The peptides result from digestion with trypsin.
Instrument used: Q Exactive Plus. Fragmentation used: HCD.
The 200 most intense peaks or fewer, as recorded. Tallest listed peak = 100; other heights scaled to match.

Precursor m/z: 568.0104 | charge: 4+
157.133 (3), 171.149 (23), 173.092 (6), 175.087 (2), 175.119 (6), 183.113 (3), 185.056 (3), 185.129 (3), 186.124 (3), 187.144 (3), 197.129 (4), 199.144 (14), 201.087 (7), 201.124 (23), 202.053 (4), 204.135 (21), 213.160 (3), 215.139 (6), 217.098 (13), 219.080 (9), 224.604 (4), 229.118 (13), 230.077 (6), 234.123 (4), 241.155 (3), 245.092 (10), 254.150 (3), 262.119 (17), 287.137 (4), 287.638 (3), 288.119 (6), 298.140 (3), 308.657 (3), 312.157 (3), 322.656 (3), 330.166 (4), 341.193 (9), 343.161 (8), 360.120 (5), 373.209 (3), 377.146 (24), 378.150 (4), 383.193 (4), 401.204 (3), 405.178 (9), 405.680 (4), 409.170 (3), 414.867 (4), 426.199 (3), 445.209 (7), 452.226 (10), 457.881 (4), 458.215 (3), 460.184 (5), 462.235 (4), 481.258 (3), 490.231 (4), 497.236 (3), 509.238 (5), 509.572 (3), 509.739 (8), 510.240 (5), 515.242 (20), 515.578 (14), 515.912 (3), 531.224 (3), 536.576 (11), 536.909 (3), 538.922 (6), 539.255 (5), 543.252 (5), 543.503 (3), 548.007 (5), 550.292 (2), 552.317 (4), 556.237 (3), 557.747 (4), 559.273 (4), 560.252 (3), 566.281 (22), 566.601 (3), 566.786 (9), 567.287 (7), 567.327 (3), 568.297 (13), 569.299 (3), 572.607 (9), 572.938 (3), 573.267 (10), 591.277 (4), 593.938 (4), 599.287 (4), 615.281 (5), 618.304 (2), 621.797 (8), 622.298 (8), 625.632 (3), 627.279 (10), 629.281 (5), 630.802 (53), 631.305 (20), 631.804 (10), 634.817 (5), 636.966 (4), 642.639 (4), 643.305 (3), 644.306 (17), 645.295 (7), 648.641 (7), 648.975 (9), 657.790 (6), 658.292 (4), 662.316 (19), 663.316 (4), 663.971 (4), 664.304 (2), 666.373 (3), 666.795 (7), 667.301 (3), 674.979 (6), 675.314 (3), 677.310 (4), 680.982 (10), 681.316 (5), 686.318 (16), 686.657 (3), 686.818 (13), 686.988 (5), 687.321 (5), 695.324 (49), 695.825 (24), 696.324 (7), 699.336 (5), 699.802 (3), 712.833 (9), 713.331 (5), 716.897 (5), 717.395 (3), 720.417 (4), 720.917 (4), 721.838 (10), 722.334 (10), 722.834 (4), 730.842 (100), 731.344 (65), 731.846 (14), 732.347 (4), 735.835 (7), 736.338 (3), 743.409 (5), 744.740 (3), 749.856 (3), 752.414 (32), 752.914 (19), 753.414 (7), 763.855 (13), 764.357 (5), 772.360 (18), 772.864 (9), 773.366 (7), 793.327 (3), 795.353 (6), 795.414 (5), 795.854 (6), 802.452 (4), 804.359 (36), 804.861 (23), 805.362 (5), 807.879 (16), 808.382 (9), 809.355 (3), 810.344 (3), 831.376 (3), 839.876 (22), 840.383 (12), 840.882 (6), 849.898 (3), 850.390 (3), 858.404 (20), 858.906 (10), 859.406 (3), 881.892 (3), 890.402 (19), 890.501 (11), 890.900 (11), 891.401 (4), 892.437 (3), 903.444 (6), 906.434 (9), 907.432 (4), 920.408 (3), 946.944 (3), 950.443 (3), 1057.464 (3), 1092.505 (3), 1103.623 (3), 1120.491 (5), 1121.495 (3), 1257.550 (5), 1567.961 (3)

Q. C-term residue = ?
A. That is lysine (K).

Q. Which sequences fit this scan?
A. {"FNDLTAM[Oxidation]AEELDRENYHGK": "99%"}

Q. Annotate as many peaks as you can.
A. [(173.092, "int TA"), (186.124, "y(2)-18"), (187.144, "int LT-28"), (197.129, "int LT-18"), (201.087, "int AE"), (201.124, "int DL-28"), (204.135, "y(2)"), (215.139, "int LT"), (219.080, "int AM[Oxidation]"), (229.118, "int DL"), (230.077, "int ND"), (234.123, "a(2)"), (245.092, "b(2)-17"), (262.119, "b(2)"), (312.157, "int DLT-18"), (330.166, "int DLT"), (341.193, "y(3)"), (343.161, "int NDL"), (360.120, "b(3)-17"), (377.146, "b(3)"), (378.150, "b(3) isotope"), (401.204, "int DLTA"), (452.226, "y(7)^2+"), (462.235, "a(4)"), (490.231, "b(4)"), (509.739, "y(8)^2+"), (510.240, "y(8)^2+ isotope"), (536.576, "y(13)^3+"), (536.909, "y(13)^3+ isotope"), (560.252, "y(14)^3+"), (566.281, "y(9)^2+"), (566.786, "y(9)^2+ isotope"), (567.287, "y(9)^2+ 2nd isotope"), (573.267, "b(5)-18"), (591.277, "b(5)"), (593.938, "y(15)^3+"), (618.304, "y(5)"), (621.797, "y(10)-18^2+"), (622.298, "y(10)-18^2+ isotope"), (630.802, "y(10)^2+"), (631.305, "y(10)^2+ isotope"), (631.804, "y(10)^2+ 2nd isotope"), (644.306, "b(6)-18"), (662.316, "b(6)"), (663.316, "b(6) isotope"), (686.318, "y(11)-18^2+"), (686.818, "y(11)-18^2+ isotope"), (687.321, "y(11)-18^2+ 2nd isotope"), (695.324, "y(11)^2+"), (695.825, "y(11)^2+ isotope"), (696.324, "y(11)^2+ 2nd isotope"), (721.838, "y(12)-18^2+"), (722.334, "y(12)-17^2+"), (722.834, "y(12)-17^2+ isotope"), (730.842, "y(12)^2+"), (731.344, "y(12)^2+ isotope"), (731.846, "y(12)^2+ 2nd isotope"), (732.347, "y(12)^2+ 3rd isotope"), (772.360, "y(13)-64^2+"), (772.864, "y(13)-64^2+ isotope"), (773.366, "y(13)-64^2+ 2nd isotope"), (795.353, "y(13)-18^2+"), (795.854, "y(13)-18^2+ isotope"), (804.359, "y(13)^2+"), (804.861, "y(13)^2+ isotope"), (805.362, "y(13)^2+ 2nd isotope"), (807.879, "y(14)-64^2+"), (808.382, "y(14)-64^2+ isotope"), (809.355, "b(7)"), (839.876, "y(14)^2+"), (840.383, "y(14)^2+ isotope"), (840.882, "y(14)^2+ 2nd isotope"), (858.404, "y(15)-64^2+"), (858.906, "y(15)-64^2+ isotope"), (859.406, "y(15)-64^2+ 2nd isotope"), (881.892, "y(15)-17^2+"), (890.402, "y(15)^2+"), (890.900, "y(15)^2+ isotope"), (891.401, "y(15)^2+ 2nd isotope"), (903.444, "y(7)"), (946.944, "y(16)^2+")]

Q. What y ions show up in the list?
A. y2, y3, y5, y7, y8, y9, y10, y11, y12, y13, y14, y15 and y16.

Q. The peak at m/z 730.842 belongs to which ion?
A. The annotation at m/z 730.842 is y(12)^2+, which stands for the last 12 residues (AEELDRENYHGK), charge 2+.